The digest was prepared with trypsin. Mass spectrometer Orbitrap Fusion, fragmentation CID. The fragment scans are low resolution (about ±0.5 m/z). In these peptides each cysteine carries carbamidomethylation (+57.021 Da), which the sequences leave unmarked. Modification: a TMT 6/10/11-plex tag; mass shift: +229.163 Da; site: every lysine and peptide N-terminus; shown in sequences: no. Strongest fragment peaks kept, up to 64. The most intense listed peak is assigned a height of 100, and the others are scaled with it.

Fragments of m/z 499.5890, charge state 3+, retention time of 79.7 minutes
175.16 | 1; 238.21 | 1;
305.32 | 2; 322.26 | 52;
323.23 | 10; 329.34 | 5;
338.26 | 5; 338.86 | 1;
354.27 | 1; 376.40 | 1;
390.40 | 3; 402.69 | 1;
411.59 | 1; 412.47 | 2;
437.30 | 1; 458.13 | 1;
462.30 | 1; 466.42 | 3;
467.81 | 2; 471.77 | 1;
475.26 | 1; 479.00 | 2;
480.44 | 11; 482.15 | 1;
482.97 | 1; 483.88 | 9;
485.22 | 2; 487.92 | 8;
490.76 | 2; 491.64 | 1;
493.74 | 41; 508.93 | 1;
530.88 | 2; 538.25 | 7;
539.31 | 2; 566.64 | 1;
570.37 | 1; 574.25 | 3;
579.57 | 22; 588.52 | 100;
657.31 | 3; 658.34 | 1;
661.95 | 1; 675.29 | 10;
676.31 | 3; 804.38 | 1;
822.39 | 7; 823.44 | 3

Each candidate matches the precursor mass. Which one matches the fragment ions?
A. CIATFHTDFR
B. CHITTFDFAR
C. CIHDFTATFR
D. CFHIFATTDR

A. b and y ions matched: 15 for A, 3 for B, 6 for C and 7 for D.

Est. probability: 0.99
Explained peaks: 322.26 y2; 538.25 y4; 574.25 b3; 480.44 b6 2+; 530.88 b7 2+; 588.52 b8 2+; 579.57 b8-H2O 2+; 675.29 y5 or b4; 493.74 precursor-H2O 3+; 539.31 y4 M+1